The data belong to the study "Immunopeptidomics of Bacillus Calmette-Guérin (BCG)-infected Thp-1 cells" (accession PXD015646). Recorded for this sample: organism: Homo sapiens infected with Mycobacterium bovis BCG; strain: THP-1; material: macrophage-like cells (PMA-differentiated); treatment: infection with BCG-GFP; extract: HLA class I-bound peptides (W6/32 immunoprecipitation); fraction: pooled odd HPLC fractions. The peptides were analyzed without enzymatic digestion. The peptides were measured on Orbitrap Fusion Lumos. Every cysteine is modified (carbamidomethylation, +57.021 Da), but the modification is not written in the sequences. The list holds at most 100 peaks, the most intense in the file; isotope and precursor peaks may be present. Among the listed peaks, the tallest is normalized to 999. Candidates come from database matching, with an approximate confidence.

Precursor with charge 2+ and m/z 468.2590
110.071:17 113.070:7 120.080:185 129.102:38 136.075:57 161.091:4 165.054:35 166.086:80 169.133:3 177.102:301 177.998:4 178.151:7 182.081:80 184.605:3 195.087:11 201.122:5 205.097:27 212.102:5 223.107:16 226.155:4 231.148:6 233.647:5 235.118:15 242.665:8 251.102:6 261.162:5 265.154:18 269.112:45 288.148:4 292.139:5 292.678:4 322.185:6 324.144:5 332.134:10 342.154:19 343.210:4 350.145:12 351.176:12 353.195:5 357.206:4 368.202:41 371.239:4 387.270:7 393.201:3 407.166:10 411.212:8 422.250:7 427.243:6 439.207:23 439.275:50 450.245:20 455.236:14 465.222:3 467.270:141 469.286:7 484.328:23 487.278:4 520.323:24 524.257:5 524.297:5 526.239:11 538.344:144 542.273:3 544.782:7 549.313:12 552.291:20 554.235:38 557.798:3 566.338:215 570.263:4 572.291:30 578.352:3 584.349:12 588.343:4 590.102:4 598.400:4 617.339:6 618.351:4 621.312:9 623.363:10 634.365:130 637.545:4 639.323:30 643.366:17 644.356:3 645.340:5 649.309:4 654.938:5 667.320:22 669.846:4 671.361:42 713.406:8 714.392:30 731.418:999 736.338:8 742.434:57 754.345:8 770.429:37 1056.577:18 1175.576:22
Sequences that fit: {"GFPNRVVF": 0.99}
PTMs: none | Monoisotopic mass: 934.5025 Da | Cleavages seen: 6 of 7 | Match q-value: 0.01 | From protein: Myosin-9 (MYH9, P35579) | Position in protein: 707-714 | Neutral mass: 934.503 Da | Stretches of unproven order: G1-F2
Ions assigned: y1 at 166.086 | y2 at 265.154 | y4 at 520.323 | y5 at 634.365 | y6 at 731.418 | b2 at 205.097 | b5 at 572.291 | b6 at 671.361 | b7 at 770.429 | y5-NH3 at 617.339 | y6-NH3 at 714.392 | a2 at 177.102 | a6 at 643.366 | a7 at 742.434 | PN internal at 212.102 | PNR internal at 368.202 | PNRV internal at 467.270 | NRVV internal at 469.286 | PNRVV internal at 566.338 | imm. F at 120.080